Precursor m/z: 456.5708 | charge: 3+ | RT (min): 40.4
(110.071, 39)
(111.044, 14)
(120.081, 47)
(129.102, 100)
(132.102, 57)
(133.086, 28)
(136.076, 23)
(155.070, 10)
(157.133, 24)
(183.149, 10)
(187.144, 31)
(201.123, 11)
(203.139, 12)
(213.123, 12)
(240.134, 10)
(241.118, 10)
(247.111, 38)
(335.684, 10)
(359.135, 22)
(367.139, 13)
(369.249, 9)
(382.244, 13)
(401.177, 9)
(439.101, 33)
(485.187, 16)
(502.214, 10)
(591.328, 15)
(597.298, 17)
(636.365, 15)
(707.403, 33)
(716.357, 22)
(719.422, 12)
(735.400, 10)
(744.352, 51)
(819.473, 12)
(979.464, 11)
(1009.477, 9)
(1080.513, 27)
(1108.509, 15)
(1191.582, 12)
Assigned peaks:
mz,ion
132.102,y1 +L
203.139,y2 +A
591.328,y5 +RMT
719.422,y6 +K
502.214,b4
240.134,b2-H2O
241.118,b2-NH3
485.187,b4-NH3
120.081,imm(F)
Leading candidate: KEEDFKRMTAL 99%
Matched intensity: 22%
Backbone bonds with an ion: 5 of 10
Protein's organism: Homo sapiens
Neutral mass: 1366.691 Da

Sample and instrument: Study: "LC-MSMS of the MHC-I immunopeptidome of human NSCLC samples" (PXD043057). Derived from Homo sapiens. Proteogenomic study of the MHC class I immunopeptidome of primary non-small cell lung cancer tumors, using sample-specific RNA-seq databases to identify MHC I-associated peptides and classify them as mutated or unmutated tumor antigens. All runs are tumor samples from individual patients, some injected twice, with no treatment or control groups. Sample conditions: material: lung tumor tissue; clinical group: non-small cell lung carcinoma; extract: MHC class I immunoprecipitation (W6/32), eluted peptides. Was there a digestion step? No, the peptides were measured without protease treatment. The data come from orbitrap.